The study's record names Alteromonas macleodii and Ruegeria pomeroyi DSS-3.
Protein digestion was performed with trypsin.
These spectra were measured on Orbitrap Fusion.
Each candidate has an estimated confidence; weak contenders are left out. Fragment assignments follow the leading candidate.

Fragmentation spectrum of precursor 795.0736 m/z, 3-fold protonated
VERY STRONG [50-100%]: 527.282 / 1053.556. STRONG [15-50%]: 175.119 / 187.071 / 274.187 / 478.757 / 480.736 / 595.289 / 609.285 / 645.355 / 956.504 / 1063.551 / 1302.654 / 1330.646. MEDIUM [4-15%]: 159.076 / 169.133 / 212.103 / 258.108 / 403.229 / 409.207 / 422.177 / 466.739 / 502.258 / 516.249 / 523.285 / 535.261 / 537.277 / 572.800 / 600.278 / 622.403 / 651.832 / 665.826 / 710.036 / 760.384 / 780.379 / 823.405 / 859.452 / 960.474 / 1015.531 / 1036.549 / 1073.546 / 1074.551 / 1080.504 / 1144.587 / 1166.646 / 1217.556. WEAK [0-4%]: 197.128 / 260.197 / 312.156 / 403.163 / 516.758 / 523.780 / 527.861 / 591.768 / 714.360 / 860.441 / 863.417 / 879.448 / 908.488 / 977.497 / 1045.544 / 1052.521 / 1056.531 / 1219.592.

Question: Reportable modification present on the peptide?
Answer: Modifications to report: none.

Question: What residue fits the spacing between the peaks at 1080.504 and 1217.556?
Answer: The interval measures 137.052 and matches histidine (H), residue mass 137.059.

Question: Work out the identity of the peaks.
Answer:
- y9 2+, 527.282
- y9, 1053.556
- b2, 187.071
- y8, 956.504
- b12 2+, 609.285
- b13, 1330.646
- a13, 1302.654
- y2, 274.187
- y5, 645.355
- y19 2+, 1063.551
- y8 2+, 478.757
- y1, 175.119
- b13 2+, 665.826
- y6, 760.384
- a2, 159.076
- b12, 1217.556
- b11, 1080.504
- internal-PV-CO, 169.133
- y10, 1166.646
- b3, 258.108
- internal-PN, 212.103
- internal-PPVD, 409.207
- y7, 859.452
- y3, 403.229
- b12-H2O 2+, 600.278
- internal-PV, 197.128
- internal-PVD, 312.156
- b14 2+, 714.360

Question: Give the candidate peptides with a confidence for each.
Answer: GEAPNTERPGAHLPPVDLEEVR - 99%

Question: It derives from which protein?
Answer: Pyruvate carboxylase (pyc, Q5LU87, Ruegeria pomeroyi), residues 936 to 957.

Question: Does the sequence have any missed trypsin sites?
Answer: Count: 0.